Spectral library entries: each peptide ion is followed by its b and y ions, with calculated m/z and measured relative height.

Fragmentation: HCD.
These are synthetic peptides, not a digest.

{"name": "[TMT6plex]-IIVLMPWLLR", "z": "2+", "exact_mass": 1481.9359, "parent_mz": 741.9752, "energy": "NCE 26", "mz_values": [1308.832, 1195.747, 1140.696, 1082.663, 1027.612, 928.544, 815.460, 799.531, 684.419, 668.491, 555.407, 456.338, 343.254, 175.119], "intensity_values": [187, 270, 999, 166, 666, 395, 416, 562, 395, 500, 416, 583, 958, 479], "ann": ["b9", "b8", "y9", "b7", "y8", "y7", "y6", "b5", "y5", "b4", "b3", "b2", "b1", "y1"]}

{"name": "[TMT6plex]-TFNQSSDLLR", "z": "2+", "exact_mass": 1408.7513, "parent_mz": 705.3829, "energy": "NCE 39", "mz_values": [1235.647, 1122.563, 1079.548, 1009.479, 932.480, 894.452, 818.437, 807.420, 720.388, 690.378, 603.346, 592.329, 516.314, 478.286, 401.287, 331.218, 288.203, 175.119], "intensity_values": [110, 130, 170, 709, 100, 40, 60, 80, 180, 120, 60, 230, 50, 170, 999, 330, 90, 839], "ann": ["b9", "b8", "y9", "b7", "y8", "b6", "y7", "b5", "b4", "y6", "y5", "b3", "y4", "b2", "y3", "b1", "y2", "y1"]}

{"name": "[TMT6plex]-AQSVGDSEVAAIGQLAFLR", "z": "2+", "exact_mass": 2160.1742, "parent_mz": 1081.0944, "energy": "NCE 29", "mz_values": [1987.070, 1873.986, 1860.981, 1732.923, 1726.917, 1655.880, 1645.891, 1546.822, 1542.796, 1489.801, 1414.738, 1374.774, 1357.716, 1287.742, 1244.632, 1173.595, 1158.699, 1102.558, 1059.631, 1003.489, 988.594, 930.994, 917.557, 874.447, 804.473, 787.415, 747.451, 672.388, 619.393, 615.366, 516.298, 506.309, 435.271, 429.266, 301.207, 288.203, 175.119], "intensity_values": [60, 40, 140, 240, 60, 60, 150, 529, 60, 110, 60, 919, 290, 70, 280, 240, 240, 270, 290, 300, 200, 10, 150, 90, 310, 999, 30, 110, 70, 400, 350, 100, 70, 380, 360, 40, 240], "ann": ["b18", "b17", "y18", "y17", "b16", "b15", "y16", "y15", "b14", "y14", "b13", "y13", "b12", "y12", "b11", "b10", "y11", "b9", "y10", "b8", "y9", "y18^2+", "y8", "b7", "y7", "b6", "y6", "b5", "y5", "b4", "b3", "y4", "y3", "b2", "b1", "y2", "y1"]}

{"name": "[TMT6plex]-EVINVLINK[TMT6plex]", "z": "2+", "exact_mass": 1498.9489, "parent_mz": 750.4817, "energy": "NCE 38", "mz_values": [1141.751, 1124.688, 1042.682, 1010.645, 929.598, 897.561, 815.555, 784.477, 716.487, 685.408, 603.403, 571.365, 490.319, 458.281, 376.276, 359.213], "intensity_values": [80, 40, 140, 150, 230, 380, 150, 549, 460, 669, 420, 450, 669, 829, 390, 999], "ann": ["y8", "b8", "y7", "b7", "y6", "b6", "y5", "b5", "y4", "b4", "y3", "b3", "y2", "b2", "y1", "b1"]}

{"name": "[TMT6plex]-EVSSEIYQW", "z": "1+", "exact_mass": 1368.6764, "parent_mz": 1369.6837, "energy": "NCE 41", "mz_values": [874.472, 761.388, 632.345, 545.313, 458.281, 359.213, 205.097], "intensity_values": [70, 719, 480, 490, 440, 999, 10], "ann": ["b6", "b5", "b4", "b3", "b2", "b1", "y1"]}